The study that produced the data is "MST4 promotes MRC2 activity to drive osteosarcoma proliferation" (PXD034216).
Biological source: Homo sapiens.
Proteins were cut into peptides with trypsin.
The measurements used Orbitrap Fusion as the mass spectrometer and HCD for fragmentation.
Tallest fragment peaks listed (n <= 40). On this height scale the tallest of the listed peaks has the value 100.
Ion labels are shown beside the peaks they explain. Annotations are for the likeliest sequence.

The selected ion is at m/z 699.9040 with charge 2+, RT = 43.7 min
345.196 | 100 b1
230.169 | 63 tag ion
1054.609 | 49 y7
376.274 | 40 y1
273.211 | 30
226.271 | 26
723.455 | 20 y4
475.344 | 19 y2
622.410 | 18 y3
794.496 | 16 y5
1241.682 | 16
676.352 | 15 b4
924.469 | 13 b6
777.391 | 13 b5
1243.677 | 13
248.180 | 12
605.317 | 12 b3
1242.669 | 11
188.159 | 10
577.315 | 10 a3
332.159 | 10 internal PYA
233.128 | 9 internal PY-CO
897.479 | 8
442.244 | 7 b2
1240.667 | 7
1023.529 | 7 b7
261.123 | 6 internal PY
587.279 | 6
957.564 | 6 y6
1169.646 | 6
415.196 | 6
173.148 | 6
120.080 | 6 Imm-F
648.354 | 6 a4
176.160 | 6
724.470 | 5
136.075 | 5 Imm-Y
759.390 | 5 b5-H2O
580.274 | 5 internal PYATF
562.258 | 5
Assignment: (+229.16)-DPYATFVK(+229.16) (prob. 0.99)
Mods: a TMT 6/10/11-plex tag on the N-terminus and a TMT 6/10/11-plex tag on K8; Chemical formula: C61[13C]8H105N11[15N]2O17; Monoisotopic mass: 1397.7960 Da; Precursor mass error: -1.9 ppm; Explained intensity: 73%; Cleavages seen: 7 of 7; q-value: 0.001; Measured neutral mass: 1397.793 Da; Residues the ladder does not order: none